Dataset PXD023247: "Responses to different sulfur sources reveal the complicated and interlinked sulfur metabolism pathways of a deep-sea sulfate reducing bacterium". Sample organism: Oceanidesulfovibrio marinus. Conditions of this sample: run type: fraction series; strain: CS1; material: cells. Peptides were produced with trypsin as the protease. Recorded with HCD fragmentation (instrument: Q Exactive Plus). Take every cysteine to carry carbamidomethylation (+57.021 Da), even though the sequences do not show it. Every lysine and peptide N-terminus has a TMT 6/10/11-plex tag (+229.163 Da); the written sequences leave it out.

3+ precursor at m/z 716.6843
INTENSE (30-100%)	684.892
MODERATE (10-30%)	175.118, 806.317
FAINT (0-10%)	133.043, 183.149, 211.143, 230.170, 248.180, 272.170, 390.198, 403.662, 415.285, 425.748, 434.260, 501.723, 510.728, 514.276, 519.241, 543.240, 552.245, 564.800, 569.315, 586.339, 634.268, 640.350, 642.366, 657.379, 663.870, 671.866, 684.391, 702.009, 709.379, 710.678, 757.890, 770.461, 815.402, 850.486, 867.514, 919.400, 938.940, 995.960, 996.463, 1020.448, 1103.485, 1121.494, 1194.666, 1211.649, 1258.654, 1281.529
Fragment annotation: 175.118: y(1), 272.170: y(2), 586.339: y(5), 657.379: y(6), 770.461: y(7), 867.514: y(8), 434.260: y(8)++, 514.276: y(9)++, 564.800: y(10)++, 671.866: y(12)++, 757.890: y(14)++, 815.402: y(15)++, 390.198: b(1), 519.241: b(2), 634.268: b(3), 806.317: b(5), 919.400: b(6), 1020.448: b(7), 1121.494: b(8), 1281.529: b(9), 938.940: b(15)++, 569.315: y(5)-NH3, 640.350: y(6)-NH3, 850.486: y(8)-NH3, 425.748: y(8)-NH3++, 1103.485: b(8)-H2O, 710.678: precursor-H2O+++, 133.043: imm(C(cam)), 230.170: tag ion
Proposed peptides: {"CEDGDLTTCPIAGTRPR": "firm, 99%"}
Mods: only the fixed ones
Theoretical neutral mass: 2147.0302 Da
Mass error: +0.4 ppm
Intensity explained: 41%
Cleavages seen: 13 of 16
From protein: Anthranilate synthase component I family protein (DQK91_05025, A0A6P1ZKA9)
Protein's organism: Oceanidesulfovibrio marinus
Observed mass: 2147.031 Da
Order taken from the database: G4-D5, G13-R15